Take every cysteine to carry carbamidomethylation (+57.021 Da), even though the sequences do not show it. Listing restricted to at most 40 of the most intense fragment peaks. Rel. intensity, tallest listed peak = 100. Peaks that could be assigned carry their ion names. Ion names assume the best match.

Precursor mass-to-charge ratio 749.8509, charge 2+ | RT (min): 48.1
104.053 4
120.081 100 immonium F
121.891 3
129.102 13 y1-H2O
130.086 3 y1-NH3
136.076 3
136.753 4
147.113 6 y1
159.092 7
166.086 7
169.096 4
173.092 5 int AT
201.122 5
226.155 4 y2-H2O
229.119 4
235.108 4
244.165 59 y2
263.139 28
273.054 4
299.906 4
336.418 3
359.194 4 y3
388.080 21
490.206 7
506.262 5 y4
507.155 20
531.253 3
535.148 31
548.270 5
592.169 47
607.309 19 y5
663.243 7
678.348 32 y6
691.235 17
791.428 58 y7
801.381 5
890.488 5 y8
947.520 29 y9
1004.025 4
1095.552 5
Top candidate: CEDFGVIATFDPK
Certainty: 0.99
Mods: only the fixed ones | Monoisotopic mass: 1497.6810 Da | Precursor mass error: +4.2 ppm | Bonds covered: 9 of 12 | Source protein: Glutamine synthetase (GLUL, P15104) | Residues: 229-241 | Taxon: Homo sapiens | Stretches of unproven order: C1-F4

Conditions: Derived from Homo sapiens. Conditions of this sample: run type: fraction series; strain: Hep3B; material: cells; health: hepatocellular carcinoma; method: Q Exactive, data-dependent LC-MS/MS; fraction: fraction 5. Fragmentation | HCD.